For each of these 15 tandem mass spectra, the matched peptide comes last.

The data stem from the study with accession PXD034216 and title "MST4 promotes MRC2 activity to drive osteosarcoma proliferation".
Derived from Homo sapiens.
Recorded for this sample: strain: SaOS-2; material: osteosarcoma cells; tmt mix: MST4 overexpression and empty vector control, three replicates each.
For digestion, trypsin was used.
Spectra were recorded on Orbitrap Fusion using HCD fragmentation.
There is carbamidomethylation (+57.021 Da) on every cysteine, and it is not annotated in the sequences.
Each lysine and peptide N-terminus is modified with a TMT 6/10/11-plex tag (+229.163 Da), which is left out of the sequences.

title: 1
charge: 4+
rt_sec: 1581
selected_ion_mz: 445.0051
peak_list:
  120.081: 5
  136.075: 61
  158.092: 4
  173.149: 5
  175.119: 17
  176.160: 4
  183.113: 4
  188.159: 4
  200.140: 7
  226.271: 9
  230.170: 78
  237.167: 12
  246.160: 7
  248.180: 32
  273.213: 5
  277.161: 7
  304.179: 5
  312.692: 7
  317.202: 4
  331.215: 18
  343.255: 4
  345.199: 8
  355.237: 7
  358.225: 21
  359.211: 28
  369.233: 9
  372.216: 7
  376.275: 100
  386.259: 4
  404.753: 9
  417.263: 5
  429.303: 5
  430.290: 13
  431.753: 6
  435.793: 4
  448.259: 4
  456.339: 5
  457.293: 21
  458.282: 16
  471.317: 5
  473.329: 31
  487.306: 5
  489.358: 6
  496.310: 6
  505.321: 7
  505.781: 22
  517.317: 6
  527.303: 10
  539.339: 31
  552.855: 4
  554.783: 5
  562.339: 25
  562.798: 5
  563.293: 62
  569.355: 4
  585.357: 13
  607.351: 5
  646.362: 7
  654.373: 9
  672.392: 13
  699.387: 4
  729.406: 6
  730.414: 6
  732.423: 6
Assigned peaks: 136.075 immonium Y | 230.170 intact tag | 304.179 b3-NH3 2+ | 312.692 b3 2+ | 369.233 b4 2+ | 376.275 y1 | 404.753 b5 2+ | 505.781 b7 2+ | 539.339 y2 | 554.783 b8-NH3 2+ | 563.293 b8 2+ | 607.351 b3-NH3
Matches:
#1 RTHLASDDLYK - 0.99
Share of listed intensity explained: 45%
Order taken from the database: R1-H3, S6-D7

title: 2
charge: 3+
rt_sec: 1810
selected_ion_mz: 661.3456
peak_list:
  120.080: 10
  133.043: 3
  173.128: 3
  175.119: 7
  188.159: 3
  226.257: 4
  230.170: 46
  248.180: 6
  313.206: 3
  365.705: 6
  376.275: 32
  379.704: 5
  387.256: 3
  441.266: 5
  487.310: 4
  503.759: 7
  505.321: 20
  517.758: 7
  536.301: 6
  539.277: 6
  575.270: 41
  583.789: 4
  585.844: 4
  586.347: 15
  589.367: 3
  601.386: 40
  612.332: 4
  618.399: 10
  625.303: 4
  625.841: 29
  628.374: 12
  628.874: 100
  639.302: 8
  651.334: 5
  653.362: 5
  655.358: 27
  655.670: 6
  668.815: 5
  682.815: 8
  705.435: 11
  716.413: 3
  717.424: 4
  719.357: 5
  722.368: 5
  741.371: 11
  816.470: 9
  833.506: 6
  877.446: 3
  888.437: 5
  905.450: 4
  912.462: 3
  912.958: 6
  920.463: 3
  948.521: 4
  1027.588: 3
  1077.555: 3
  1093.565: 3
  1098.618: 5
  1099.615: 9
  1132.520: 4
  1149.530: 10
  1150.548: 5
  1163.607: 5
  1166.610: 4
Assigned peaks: 120.080 immonium F | 230.170 intact tag | 376.275 y1 | 379.704 b4 2+ | 487.310 y2-H2O | 505.321 y2 | 517.758 b6 2+ | 539.277 y7 2+ | 575.270 b7 2+ | 601.386 y3-NH3 | 612.332 b3-NH3 | 618.399 y3 | 639.302 b8 2+ | 655.670 precursor-NH3 3+ | 668.815 y9-NH3 2+ | 682.815 b9 2+ | 705.435 y4 | 741.371 b4-NH3 | 816.470 y5-NH3 | 833.506 y5 | 888.437 b5-NH3 | 948.521 y6 | 1077.555 y7 | 1132.520 b7-NH3 | 1149.530 b7
Matches:
#1 NREEFEDQSLEK - 0.99
Share of listed intensity explained: 49%
Order taken from the database: N1-E4

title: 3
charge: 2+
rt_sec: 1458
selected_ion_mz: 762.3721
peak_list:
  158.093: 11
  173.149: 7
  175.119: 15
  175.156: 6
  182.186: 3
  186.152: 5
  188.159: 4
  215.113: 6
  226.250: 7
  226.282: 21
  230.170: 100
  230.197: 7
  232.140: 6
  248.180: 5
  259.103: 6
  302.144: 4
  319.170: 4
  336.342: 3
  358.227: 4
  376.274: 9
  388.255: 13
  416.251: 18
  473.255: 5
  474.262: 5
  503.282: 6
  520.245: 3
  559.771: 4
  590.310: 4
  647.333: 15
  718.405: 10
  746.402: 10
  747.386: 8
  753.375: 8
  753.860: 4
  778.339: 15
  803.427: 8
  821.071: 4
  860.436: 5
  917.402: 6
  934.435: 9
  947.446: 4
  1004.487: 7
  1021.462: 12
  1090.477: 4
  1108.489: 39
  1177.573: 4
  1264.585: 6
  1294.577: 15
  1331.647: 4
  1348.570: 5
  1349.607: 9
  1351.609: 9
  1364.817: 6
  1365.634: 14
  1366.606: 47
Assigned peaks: 158.093 y1-NH3 | 175.119 y1 | 215.113 y2-NH3 | 230.170 intact tag | 232.140 y2 | 259.103 int GGSG | 302.144 y3-NH3 | 319.170 y3 | 388.255 a1 | 416.251 b1 | 503.282 b2 | 520.245 y6 | 590.310 b3 | 647.333 b4 | 718.405 a5 | 746.402 b5 | 753.375 precursor-H2O 2+ | 753.860 precursor-NH3 2+ | 778.339 y10 | 803.427 b6 | 860.436 b7 | 917.402 y12-NH3 | 934.435 y12 | 1004.487 b9 | 1021.462 y13 | 1090.477 y14-H2O | 1108.489 y14 | 1349.607 b14
Matches:
#1 WSSGVGGSGGGSSGR - 0.99
Share of listed intensity explained: 62%
Order taken from the database: S8-G9, G10-S12

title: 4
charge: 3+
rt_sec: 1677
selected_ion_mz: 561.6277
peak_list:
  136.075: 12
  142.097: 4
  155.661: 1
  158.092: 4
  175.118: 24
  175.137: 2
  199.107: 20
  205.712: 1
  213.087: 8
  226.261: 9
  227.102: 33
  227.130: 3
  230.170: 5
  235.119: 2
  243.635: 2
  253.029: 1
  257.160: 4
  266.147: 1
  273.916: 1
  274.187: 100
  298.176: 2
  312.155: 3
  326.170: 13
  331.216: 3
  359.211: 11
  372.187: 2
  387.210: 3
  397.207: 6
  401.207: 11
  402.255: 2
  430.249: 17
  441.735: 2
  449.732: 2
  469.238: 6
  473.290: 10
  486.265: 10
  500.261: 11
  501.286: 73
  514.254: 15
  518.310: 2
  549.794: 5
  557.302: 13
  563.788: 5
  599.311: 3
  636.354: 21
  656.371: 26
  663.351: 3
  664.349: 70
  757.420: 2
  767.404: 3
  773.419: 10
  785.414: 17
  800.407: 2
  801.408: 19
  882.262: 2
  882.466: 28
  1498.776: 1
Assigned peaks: 136.075 immonium Y | 158.092 y1-NH3 | 175.118 y1 | 199.107 int PE-CO | 213.087 int PD | 227.102 int PE | 230.170 intact tag | 235.119 int HP | 243.635 y4 2+ | 257.160 y2-NH3 | 274.187 y2 | 312.155 int PDV | 326.170 int PEV | 331.216 a1 | 359.211 b1 | 372.187 y3-NH3 | 397.207 int PEVA | 401.207 b5 2+ | 402.255 a2 | 430.249 b2 | 441.735 y8 2+ | 449.732 b6 2+ | 469.238 y4-NH3 | 473.290 a3 | 486.265 y4 | 501.286 b3 | 514.254 b7 2+ | 557.302 y5 | 563.788 b8 2+ | 599.311 b9 2+ | 636.354 a4 | 656.371 y6 | 664.349 b4 | 767.404 y7-H2O | 785.414 y7 | 801.408 b5 | 882.466 y8
Matches:
#1 EAAYHPEVAPDVR - 0.99
Share of listed intensity explained: 90%
Order taken from the database: P10-D11

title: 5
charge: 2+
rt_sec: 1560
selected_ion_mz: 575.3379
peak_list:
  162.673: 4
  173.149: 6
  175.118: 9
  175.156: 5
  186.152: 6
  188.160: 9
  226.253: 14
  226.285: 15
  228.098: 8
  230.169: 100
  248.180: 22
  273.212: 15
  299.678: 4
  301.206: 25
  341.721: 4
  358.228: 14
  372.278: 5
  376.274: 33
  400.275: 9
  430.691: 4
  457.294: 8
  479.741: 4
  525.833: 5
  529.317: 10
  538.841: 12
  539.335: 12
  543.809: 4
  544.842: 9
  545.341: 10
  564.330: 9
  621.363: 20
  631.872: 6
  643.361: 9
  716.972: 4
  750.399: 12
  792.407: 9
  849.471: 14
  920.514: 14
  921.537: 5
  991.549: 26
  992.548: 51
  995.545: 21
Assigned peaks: 230.169 intact tag | 273.212 a1 | 301.206 b1 | 372.278 a2 | 376.274 y1 | 400.275 b2 | 529.317 b3 | 564.330 y3 | 621.363 y4 | 643.361 b5 | 750.399 y5 | 849.471 y6
Matches:
#1 AVEGGMK - 0.99
Share of listed intensity explained: 45%
Order taken from the database: none

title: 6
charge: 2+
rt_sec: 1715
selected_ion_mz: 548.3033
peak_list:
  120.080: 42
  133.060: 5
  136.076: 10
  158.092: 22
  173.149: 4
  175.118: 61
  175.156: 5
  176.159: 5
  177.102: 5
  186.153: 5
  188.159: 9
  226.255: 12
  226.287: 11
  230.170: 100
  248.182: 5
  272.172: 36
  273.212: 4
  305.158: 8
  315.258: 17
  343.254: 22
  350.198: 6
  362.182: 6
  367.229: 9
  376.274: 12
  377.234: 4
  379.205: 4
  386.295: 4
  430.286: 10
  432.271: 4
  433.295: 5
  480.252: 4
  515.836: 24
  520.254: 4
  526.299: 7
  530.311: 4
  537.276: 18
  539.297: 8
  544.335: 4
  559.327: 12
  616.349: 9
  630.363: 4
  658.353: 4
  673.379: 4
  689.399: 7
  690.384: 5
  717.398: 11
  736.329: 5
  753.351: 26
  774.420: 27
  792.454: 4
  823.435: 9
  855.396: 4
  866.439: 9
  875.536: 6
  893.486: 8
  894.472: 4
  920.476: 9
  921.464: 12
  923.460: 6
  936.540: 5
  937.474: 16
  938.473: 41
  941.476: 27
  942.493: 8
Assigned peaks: 120.080 immonium F | 158.092 y1-NH3 | 175.118 y1 | 230.170 intact tag | 305.158 y2-NH3 | 315.258 a1 | 343.254 b1 | 362.182 y3-NH3 | 379.205 y3 | 430.286 b2 | 480.252 y4 | 520.254 y5-NH3 | 537.276 y5 | 539.297 precursor-H2O 2+ | 559.327 b3 | 616.349 b4 | 689.399 a5 | 717.398 b5 | 736.329 y7-NH3 | 753.351 y7 | 774.420 b6
Matches:
#1 ISEGTGFR - 0.99
Share of listed intensity explained: 52%
Order taken from the database: none

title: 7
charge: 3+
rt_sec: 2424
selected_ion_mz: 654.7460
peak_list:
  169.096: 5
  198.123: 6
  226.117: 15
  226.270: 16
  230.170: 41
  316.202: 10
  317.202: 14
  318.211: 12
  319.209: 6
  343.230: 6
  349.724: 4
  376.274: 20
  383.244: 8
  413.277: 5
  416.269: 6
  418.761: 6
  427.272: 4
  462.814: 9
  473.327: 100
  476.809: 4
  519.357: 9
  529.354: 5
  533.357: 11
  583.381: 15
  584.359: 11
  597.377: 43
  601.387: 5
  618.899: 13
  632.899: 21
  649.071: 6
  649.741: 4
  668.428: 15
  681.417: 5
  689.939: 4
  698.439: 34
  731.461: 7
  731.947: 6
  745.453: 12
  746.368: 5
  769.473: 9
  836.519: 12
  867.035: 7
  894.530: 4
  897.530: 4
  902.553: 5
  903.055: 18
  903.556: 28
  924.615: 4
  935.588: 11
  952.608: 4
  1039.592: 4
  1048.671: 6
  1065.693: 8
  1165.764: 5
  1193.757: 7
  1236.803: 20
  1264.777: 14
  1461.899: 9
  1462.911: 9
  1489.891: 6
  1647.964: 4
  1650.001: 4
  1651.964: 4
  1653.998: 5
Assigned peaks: 169.096 int PA | 198.123 int PQ-CO | 226.117 int PQ | 230.170 intact tag | 317.202 b1 | 343.230 b4 2+ | 349.724 y4 2+ | 376.274 y1 | 383.244 b5-NH3 2+ | 416.269 b2 | 418.761 b6-NH3 2+ | 427.272 b6 2+ | 473.327 y2 | 476.809 b7 2+ | 529.354 b3 | 533.357 b8 2+ | 584.359 y3-NH3 | 597.377 b9 2+ | 601.387 y3 | 632.899 b10 2+ | 649.071 precursor-NH3 3+ | 668.428 b4-NH3 | 681.417 b11 2+ | 698.439 y4 | 745.453 b12 2+ | 769.473 y5 | 836.519 b6-NH3 | 897.530 y6 | 924.615 a7 | 935.588 b7-NH3 | 952.608 b7 | 1048.671 b8-NH3 | 1065.693 b8 | 1165.764 a9 | 1193.757 b9 | 1236.803 a10 | 1264.777 b10 | 1461.899 a12 | 1462.911 a12 M+1 | 1489.891 b12
Matches:
#1 SVLRPAVLQAPQPK - 0.99
Share of listed intensity explained: 72%
Order taken from the database: P5-A6

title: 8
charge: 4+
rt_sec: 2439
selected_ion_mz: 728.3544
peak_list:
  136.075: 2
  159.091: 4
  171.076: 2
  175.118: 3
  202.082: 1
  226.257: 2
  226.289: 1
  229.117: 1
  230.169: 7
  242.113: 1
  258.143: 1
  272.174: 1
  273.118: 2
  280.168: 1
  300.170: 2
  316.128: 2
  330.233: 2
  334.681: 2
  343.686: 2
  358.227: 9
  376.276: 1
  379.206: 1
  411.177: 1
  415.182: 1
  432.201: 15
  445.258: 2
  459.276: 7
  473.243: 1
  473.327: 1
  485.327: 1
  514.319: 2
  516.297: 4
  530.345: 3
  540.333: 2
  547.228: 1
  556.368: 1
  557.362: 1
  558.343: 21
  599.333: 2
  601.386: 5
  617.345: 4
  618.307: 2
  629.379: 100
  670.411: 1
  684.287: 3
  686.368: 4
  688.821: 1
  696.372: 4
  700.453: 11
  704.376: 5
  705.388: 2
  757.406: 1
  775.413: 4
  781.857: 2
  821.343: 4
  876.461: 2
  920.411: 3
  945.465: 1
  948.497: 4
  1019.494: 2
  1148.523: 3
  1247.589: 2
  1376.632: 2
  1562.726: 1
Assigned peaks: 159.091 immonium W | 175.118 y1 | 230.169 intact tag | 273.118 int SNA | 330.233 a1 | 358.227 b1 | 411.177 y6 2+ | 432.201 y3 | 445.258 b2 | 516.297 b3 | 547.228 y4 | 599.333 b4-H2O | 617.345 b4 | 684.287 y5 | 686.368 b5-H2O | 688.821 y11 2+ | 704.376 b5 | 757.406 b6-H2O | 775.413 b6 | 781.857 y12 2+ | 821.343 y6 | 876.461 b7 | 920.411 y7 | 1148.523 y9 | 1247.589 y10 | 1376.632 y11 | 1562.726 y12
Matches:
#1 QSATSATSSNALWEVEVVHHDPCR - 0.99
Share of listed intensity explained: 32%
Order taken from the database: S8-L12, E16-V17, P22-C23

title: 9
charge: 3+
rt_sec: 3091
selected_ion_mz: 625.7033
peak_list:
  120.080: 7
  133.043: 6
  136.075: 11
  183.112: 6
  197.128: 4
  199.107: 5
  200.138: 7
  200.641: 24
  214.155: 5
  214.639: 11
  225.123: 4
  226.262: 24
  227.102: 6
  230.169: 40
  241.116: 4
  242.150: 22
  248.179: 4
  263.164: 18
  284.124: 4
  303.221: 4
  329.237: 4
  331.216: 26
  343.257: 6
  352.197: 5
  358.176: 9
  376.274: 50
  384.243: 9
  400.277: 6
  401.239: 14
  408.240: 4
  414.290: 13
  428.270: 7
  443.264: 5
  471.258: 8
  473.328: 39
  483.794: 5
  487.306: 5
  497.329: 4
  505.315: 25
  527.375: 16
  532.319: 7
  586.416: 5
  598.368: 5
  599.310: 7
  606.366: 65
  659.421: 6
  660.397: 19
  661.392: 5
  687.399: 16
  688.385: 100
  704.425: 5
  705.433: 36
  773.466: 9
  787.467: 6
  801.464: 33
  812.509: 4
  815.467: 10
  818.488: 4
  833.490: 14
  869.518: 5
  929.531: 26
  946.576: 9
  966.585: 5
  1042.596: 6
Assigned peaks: 136.075 immonium Y | 214.155 int LQ-CO | 230.169 intact tag | 242.150 int LQ | 303.221 a1 | 331.216 b1 | 358.176 int PPY | 376.274 y1 | 400.277 a2 | 408.240 y5-H2O 2+ | 428.270 b2 | 471.258 int PPYL | 487.306 y2-H2O | 497.329 a3 | 505.315 y2 | 606.366 y3 | 688.385 b4 | 705.433 y4 | 801.464 b5 | 815.467 y5-H2O | 833.490 y5 | 929.531 b6 | 946.576 y6 | 1042.596 b7
Matches:
#1 TPPYLQLQVTEK - 0.99
Share of listed intensity explained: 59%
Order taken from the database: P3-Y4

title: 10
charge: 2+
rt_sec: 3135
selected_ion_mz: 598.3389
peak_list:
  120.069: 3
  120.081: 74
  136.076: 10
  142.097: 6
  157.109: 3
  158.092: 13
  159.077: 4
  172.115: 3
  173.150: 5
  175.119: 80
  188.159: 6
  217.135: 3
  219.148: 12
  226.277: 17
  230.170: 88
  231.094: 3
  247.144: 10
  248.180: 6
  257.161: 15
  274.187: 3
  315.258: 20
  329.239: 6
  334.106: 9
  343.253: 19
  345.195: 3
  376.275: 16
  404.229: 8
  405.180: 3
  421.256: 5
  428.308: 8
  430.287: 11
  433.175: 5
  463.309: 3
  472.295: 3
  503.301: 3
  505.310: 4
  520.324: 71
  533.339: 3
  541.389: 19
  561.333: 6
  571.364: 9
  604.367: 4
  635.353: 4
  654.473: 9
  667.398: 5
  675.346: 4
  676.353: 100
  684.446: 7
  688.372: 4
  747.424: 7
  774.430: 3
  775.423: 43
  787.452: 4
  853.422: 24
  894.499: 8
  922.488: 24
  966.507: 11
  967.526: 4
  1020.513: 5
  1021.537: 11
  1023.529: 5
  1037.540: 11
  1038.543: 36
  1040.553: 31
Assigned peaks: 120.081 immonium F | 157.109 y1-H2O | 158.092 y1-NH3 | 175.119 y1 | 219.148 int VF-CO | 230.170 intact tag | 247.144 int VF | 257.161 y2-NH3 | 274.187 y2 | 315.258 a1 | 334.106 int SMD | 343.253 b1 | 404.229 y3-NH3 | 421.256 y3 | 430.287 b2 | 433.175 int SMDV | 503.301 y4-NH3 | 520.324 y4 | 561.333 b3 | 635.353 y5 | 676.353 b4 | 747.424 a5 | 775.423 b5 | 853.422 y7 | 894.499 a6 | 922.488 b6
Matches:
#1 ISMDVFVR - 0.99
Share of listed intensity explained: 69%
Order taken from the database: none

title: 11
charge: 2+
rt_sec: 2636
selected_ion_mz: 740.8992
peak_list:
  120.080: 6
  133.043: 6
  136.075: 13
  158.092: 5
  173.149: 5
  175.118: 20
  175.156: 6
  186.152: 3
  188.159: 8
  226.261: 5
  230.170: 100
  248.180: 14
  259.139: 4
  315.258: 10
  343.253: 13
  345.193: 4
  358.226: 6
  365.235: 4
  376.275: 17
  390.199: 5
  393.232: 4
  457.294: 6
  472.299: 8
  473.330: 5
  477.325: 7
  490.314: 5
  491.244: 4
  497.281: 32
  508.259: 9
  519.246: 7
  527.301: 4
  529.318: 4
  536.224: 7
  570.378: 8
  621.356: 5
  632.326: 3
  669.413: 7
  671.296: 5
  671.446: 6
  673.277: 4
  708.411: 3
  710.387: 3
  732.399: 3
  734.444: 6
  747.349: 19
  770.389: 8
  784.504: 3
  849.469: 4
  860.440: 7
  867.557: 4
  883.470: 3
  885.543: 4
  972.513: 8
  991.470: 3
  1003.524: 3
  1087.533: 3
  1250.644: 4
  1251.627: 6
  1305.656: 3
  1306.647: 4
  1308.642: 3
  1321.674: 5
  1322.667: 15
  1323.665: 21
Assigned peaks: 133.043 immonium C(cam) | 230.170 intact tag | 376.275 y1 | 390.199 b1 | 490.314 y2 | 491.244 a2 | 519.246 b2 | 621.356 y3 | 632.326 b3 | 732.399 precursor-NH3 2+ | 734.444 y4 | 747.349 b4 | 849.469 y5 | 860.440 b5 | 991.470 b6
Matches:
#1 CELDIMNK - 0.99
Share of listed intensity explained: 36%
Order taken from the database: none

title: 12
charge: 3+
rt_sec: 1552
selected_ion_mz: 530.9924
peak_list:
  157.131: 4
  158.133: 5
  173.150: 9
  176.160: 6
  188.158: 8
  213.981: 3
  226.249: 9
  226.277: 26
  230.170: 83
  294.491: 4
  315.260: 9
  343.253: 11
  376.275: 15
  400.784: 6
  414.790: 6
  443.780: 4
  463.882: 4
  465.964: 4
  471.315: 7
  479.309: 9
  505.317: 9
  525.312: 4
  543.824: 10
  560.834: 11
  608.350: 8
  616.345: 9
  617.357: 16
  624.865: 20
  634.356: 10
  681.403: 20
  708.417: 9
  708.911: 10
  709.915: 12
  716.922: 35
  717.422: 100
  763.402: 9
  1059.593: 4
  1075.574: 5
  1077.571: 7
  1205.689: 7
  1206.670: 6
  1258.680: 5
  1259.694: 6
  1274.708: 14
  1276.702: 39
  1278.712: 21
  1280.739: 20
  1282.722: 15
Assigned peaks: 230.170 intact tag | 315.260 a1 | 343.253 b1 | 376.275 y1 | 414.790 b3 2+ | 471.315 b2 | 479.309 b4 2+ | 505.317 y2 | 525.312 precursor-NH3 3+ | 543.824 b5 2+ | 560.834 y5 2+ | 608.350 b6 2+ | 616.345 y3-H2O | 624.865 y6 2+ | 634.356 y3 | 763.402 y4
Matches:
#1 LQKEEEK - 0.99
Share of listed intensity explained: 34%
Order taken from the database: none

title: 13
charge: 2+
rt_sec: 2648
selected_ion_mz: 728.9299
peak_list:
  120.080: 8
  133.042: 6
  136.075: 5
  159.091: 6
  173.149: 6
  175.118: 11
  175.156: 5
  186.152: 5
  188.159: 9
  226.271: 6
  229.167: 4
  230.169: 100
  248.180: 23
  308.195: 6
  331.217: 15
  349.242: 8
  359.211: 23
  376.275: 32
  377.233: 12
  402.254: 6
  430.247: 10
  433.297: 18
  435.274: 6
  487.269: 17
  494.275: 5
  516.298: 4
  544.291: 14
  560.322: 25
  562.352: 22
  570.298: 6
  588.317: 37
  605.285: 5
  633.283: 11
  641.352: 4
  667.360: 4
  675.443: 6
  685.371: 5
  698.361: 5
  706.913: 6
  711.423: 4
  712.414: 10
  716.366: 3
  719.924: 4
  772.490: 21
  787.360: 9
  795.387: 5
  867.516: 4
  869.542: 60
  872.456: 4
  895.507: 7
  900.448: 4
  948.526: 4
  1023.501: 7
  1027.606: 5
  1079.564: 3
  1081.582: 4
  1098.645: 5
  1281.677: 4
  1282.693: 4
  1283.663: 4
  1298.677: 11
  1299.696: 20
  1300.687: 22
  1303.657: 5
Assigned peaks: 159.091 immonium W | 230.169 intact tag | 308.195 int PPL | 331.217 a1 | 359.211 b1 | 376.275 y1 | 402.254 a2 | 430.247 b2 | 435.274 y5 2+ | 487.269 b3 | 494.275 int PPLW | 560.322 a4 | 562.352 y2 | 588.317 b4 | 667.360 b5-H2O | 675.443 y3 | 685.371 b5 | 719.924 precursor-H2O 2+ | 772.490 y4 | 867.516 a7 | 869.542 y5 | 895.507 b7 | 1027.606 y7 | 1081.582 b8 | 1098.645 y8
Matches:
#1 EAGTPPLWK - 0.99
Share of listed intensity explained: 59%
Order taken from the database: none

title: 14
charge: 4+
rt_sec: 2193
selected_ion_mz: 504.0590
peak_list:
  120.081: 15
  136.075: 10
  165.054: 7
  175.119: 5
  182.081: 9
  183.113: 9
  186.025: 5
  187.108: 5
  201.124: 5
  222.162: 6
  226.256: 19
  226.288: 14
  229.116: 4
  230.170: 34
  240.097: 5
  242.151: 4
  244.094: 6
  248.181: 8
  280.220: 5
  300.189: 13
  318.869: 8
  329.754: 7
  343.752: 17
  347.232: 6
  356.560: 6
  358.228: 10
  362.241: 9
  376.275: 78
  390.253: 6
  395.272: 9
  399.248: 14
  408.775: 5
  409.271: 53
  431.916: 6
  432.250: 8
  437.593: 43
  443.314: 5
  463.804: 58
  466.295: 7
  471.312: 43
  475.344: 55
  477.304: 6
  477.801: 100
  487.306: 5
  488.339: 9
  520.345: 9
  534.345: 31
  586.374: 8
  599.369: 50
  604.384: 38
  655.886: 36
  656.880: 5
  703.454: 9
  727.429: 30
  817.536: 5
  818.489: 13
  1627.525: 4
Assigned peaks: 201.124 int VE-CO | 229.116 int VE | 230.170 intact tag | 242.151 int LQ | 244.094 int QD | 318.869 b4 3+ | 343.752 b2 2+ | 356.560 b5 3+ | 376.275 y1 | 399.248 b6 3+ | 409.271 b3 2+ | 437.593 b7 3+ | 475.344 y2 | 477.801 b4 2+ | 534.345 b5 2+ | 586.374 y3-H2O | 604.384 y3 | 655.886 b7 2+ | 703.454 y4 | 817.536 b3 | 818.489 y5
Matches:
#1 KVMHLQDVEVK - 0.99
Share of listed intensity explained: 57%
Order taken from the database: K1-V2

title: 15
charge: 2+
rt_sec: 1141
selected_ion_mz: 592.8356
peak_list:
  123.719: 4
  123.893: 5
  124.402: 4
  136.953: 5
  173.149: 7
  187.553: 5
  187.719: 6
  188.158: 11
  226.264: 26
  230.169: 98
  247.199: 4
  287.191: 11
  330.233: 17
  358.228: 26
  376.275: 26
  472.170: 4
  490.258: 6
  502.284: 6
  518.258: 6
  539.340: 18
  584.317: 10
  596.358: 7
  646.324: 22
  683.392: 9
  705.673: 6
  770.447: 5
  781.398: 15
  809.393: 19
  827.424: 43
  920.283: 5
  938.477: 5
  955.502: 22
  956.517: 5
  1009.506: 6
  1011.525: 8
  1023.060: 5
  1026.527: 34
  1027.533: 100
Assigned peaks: 230.169 intact tag | 287.191 b1 | 330.233 a2 | 358.228 b2 | 376.275 y1 | 502.284 b4 | 539.340 y2 | 584.317 precursor-NH3 2+ | 596.358 y3 | 683.392 y4 | 781.398 a7 | 809.393 b7
Matches:
#1 GAGSSGYK - 0.99
Share of listed intensity explained: 42%
Order taken from the database: G3-S4